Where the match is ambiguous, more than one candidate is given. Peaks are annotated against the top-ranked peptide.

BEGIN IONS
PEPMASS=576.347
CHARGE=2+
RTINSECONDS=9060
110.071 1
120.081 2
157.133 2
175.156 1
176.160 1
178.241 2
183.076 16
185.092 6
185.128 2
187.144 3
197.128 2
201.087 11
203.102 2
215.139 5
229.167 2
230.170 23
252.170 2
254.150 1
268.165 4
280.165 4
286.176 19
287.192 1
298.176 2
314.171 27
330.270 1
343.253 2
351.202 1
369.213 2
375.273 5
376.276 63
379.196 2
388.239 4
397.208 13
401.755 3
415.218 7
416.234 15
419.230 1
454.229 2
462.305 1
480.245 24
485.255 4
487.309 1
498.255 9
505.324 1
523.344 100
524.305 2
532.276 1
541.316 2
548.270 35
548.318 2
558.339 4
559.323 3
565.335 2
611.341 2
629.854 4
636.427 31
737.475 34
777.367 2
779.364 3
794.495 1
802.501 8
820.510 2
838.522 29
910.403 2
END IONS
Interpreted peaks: 376.28 -> y1; 523.34 -> y2; 636.43 -> y3; 737.48 -> y4; 838.52 -> y5; 201.09 -> b2; 314.17 -> b3; 415.22 -> b4; 820.51 -> y5-H2O; 183.08 -> b2-H2O; 397.21 -> b4-H2O; 498.26 -> b5-H2O; 611.34 -> b6-H2O; 286.18 -> a3; 157.13 -> internal-AL-CO; 185.09 -> internal-TT-H2O; 185.13 -> internal-AL; 187.14 -> internal-LT-CO; 197.13 -> internal-LT-H2O; 203.10 -> internal-TT; 215.14 -> internal-LT; 120.08 -> imm. F; 230.17 -> intact tag
Candidate sequences:
  (ac)-SALTTLFK(tmt) (confident, 99%)
Molecular formula: C51[13C]4H91N10[15N]O15 | Matched intensity: 71% | Cleavages seen: 6 of 7 | Species: Felis catus | Measured neutral mass: 1150.679 Da | Stretches of unproven order: S1-A2

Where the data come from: The specimen is from Felis catus. Sample details: material: kidney medulla. Proteins were cut into peptides with trypsin. Mass spectrometer: Orbitrap Fusion Lumos.